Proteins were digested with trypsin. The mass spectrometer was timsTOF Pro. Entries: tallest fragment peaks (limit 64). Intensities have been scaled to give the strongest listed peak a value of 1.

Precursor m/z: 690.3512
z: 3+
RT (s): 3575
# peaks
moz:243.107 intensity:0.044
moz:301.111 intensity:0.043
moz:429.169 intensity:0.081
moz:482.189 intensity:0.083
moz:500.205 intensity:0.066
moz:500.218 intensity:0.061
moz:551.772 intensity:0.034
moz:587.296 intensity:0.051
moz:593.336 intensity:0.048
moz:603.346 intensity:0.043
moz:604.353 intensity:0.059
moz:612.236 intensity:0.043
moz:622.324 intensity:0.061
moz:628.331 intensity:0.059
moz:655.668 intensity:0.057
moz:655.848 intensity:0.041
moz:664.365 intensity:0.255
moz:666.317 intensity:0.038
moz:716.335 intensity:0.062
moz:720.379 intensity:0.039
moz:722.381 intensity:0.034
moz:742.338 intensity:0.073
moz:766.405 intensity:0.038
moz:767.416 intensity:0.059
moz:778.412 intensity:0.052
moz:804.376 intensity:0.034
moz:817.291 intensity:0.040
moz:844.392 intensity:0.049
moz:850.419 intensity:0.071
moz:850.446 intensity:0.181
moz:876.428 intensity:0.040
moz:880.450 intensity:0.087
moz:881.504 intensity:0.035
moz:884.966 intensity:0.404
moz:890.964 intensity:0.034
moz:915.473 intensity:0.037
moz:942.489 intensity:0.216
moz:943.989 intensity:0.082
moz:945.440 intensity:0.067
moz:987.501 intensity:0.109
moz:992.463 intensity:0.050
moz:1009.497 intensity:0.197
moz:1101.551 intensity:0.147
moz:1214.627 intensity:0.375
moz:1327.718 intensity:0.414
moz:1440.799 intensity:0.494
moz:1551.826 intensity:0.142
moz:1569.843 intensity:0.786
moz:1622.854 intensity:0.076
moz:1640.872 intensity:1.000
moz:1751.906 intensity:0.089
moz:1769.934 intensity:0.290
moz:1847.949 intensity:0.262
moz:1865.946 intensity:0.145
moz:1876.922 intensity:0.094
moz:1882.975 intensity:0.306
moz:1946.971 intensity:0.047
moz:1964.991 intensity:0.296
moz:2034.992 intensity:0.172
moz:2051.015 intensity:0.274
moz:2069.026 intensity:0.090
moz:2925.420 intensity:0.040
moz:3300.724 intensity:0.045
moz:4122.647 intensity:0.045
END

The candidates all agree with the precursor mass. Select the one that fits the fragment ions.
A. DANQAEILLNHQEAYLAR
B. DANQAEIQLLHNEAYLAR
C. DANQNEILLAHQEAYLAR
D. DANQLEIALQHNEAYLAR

A, sequence DANQAEILLNHQEAYLAR. b and y ions that find a matching peak: 17 for A, 13 for B, 9 for C and 9 for D.

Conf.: 99%
Ions assigned: y5 593.336; y6 722.381; y7 850.446; y8 987.501; y9 1101.551; y10 1214.627; y11 1327.718; y11^2+ 664.365; y12 1440.799; y13 1569.843; y14 1640.872; y15^2+ 884.966; y16 1882.975; y16^3+ 628.331; b3 301.111; b4 429.169; b5 500.205; b7 742.338; y11-17^2+ 655.848; y13-18 1551.826; y14-18 1622.854; y15-17 1751.906; y16-17 1865.946; b6-17 612.236; b17-18 1876.922; int(NQ) 243.107